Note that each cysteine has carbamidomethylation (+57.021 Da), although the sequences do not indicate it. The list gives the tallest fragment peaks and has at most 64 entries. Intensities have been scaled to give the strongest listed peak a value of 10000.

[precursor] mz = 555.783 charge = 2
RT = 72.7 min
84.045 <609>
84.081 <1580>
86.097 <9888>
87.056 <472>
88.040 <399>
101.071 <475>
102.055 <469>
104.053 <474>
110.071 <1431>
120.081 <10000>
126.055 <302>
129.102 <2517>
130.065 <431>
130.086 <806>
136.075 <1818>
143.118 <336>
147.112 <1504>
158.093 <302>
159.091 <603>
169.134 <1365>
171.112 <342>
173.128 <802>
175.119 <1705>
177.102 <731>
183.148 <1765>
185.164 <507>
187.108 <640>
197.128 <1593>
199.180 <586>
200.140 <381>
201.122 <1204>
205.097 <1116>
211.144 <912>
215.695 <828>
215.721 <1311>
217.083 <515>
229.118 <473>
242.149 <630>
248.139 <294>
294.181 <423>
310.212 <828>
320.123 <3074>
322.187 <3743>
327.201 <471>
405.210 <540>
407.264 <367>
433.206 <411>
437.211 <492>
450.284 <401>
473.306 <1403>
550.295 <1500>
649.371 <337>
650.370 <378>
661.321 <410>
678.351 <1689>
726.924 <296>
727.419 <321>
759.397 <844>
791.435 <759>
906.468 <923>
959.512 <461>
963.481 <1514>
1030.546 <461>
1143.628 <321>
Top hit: FGDLQLDFR
Assignment confidence: 0.99
PTMs: none
Chemical formula: C51H75N13O15
Calculated mass: 1109.5506 Da
Intensity explained: 57%
Cleavages seen: 8 of 8
Observed mass: 1109.551 Da
Stretches of unproven order: none
Fragment ions:
84.045	imm Q-NH3
86.097	imm L/I
88.040	imm D
101.071	imm Q
120.081	imm F
158.093	y1-NH3
175.119	y1
177.102	a2
201.122	internal DL-CO
205.097	b2
229.118	internal DL
242.149	internal LQ
320.123	b3
322.187	y2
405.210	a4
433.206	b4
437.211	y3
550.295	y4
661.321	y5-NH3
678.351	y5
791.435	y6
906.468	y7
963.481	y8
Another precursor seems to contribute: LPPVILASLGNDPTKK/3 at m/z 555.00, with y1 147.112, b2 211.144, b4 407.264, y4 473.306, y7 759.397, y9 959.512, y10 1030.546, y11 1143.628

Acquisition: Protease for the digest: trypsin. Spectra were recorded on Q Exactive HF-X using HCD fragmentation.